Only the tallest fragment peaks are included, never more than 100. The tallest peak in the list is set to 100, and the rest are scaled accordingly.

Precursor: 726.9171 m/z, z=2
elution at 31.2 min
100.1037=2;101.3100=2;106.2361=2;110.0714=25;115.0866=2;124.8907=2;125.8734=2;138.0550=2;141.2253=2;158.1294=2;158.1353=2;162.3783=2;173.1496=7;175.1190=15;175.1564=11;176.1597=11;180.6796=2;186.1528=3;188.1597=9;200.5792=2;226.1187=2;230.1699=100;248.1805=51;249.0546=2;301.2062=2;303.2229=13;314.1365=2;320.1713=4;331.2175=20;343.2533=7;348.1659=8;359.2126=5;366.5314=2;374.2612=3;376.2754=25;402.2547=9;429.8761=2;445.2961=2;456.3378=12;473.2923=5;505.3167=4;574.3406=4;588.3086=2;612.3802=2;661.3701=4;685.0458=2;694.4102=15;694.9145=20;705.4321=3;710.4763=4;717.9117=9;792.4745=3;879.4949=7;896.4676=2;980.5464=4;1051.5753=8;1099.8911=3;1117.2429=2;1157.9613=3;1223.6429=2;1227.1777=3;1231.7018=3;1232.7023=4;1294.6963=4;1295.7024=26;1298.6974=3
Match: (tmt)-TAATSSSLEK(tmt)
Probability correct: 99%
Alternatives: -
Mods: a TMT 6/10/11-plex tag on the N-terminus and a TMT 6/10/11-plex tag on K10
Calculated monoisotopic mass: 1451.8237 Da
Error: -2.8 ppm
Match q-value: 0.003
Species: Oreochromis niloticus
Order not fixed by the main ion series: S7-L8
Peaks accounted for:
y1	376.2754
y2	505.3167
y4	705.4321
y5	792.4745
y6	879.4949
y7	980.5464
y8	1051.5753
b1	331.2175
b2	402.2547
b3	473.2923
b4	574.3406
b5	661.3701
a1	303.2229
a2	374.2612
a3	445.2961
precursor-18(2+)	717.9117
whole tag	230.1699

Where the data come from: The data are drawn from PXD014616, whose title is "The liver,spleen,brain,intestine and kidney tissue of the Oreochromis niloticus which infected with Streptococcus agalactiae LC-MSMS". The sample was obtained from Oreochromis niloticus niloticus. Sample details: fraction: 10. Protease used: trypsin. MS2 spectra: HCD, acquired on Q Exactive.